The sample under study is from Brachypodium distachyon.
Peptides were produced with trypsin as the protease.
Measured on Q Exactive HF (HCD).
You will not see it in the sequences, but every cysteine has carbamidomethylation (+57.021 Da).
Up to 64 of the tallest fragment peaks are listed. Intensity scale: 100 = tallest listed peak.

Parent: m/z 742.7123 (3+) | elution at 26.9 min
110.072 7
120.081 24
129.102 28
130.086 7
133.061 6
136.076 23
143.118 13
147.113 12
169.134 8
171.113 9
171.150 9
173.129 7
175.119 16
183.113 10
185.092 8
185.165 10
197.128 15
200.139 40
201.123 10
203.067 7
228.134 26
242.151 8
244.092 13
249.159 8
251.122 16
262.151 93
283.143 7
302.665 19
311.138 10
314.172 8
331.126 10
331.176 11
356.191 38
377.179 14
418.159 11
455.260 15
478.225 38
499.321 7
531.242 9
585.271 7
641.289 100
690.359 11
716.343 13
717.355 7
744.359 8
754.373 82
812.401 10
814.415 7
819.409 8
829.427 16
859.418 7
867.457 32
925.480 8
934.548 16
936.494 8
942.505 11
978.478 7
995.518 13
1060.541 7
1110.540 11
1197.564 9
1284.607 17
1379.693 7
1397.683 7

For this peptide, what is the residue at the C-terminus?
Arginine, R.

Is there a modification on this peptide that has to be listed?
Yes, it carries oxidation on M6.

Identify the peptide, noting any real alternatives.
NLQVGM(+15.99)GLLSSDQLLYTDSR
How sure: 99%

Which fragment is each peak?
* 136.076 = imm(Y)
* 143.118 = int(GL-CO)
* 171.113 = int(GL)
* 173.129 = int(LS-CO)
* 175.119 = y1
* 183.113 = int(LS-H2O)
* 200.139 = a2
* 201.123 = int(LS)
* 203.067 = int(SD)
* 228.134 = b2
* 242.151 = int(LQ)
* 244.092 = int(DQ)
* 262.151 = y2
* 331.126 = int(SDQ)
* 356.191 = b3
* 377.179 = y3
* 418.159 = int(SSDQ)
* 455.260 = b4
* 478.225 = y4
* 641.289 = y5
* 716.343 = b7
* 754.373 = y6
* 812.401 = b8-NH3
* 829.427 = b8
* 867.457 = y7
* 925.480 = b9-NH3
* 942.505 = b9
* 978.478 = y8-NH3
* 995.518 = y8
* 1110.540 = y9
* 1197.564 = y10
* 1284.607 = y11
* 1379.693 = y12-H2O
* 1397.683 = y12

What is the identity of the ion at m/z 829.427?
Identity of m/z 829.427: b8 - the first 8 residues (NLQVGMGL), charge 1+.